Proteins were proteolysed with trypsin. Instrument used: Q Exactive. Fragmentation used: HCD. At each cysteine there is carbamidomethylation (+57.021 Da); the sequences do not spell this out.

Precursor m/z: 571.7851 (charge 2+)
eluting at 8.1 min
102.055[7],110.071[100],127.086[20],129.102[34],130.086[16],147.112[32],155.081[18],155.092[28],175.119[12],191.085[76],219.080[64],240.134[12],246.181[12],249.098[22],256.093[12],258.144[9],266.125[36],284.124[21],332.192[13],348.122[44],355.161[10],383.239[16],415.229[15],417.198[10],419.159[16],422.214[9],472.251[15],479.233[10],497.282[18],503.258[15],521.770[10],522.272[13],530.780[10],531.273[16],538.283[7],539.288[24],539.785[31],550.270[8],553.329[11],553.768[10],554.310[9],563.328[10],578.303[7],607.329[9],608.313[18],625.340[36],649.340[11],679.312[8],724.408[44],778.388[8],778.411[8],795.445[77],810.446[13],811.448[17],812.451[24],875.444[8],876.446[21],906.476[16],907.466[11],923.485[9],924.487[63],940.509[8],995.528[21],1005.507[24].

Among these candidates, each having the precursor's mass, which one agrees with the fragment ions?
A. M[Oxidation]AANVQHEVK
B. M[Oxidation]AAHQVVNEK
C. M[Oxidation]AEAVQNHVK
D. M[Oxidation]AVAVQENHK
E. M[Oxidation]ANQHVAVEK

C

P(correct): 99%
Interpreted peaks: immonium E (102.055) | immonium H (110.071) | y1-H2O (129.102) | y1-NH3 (130.086) | y1 (147.112) | b2-CH4SO (155.081) | a2 (191.085) | b2 (219.080) | y2 (246.181) | b3-CH4SO (284.124) | b3 (348.122) | b4-CH4SO (355.161) | y3 (383.239) | b4 (419.159) | int. VQNH (479.233) | y4 (497.282) | precursor-CH4SO++ (539.785) | y5-NH3 (608.313) | y5 (625.340) | y6 (724.408) | y7 (795.445) | y8-H2O (906.476) | y8-NH3 (907.466) | y8 (924.487) | y9 (995.528)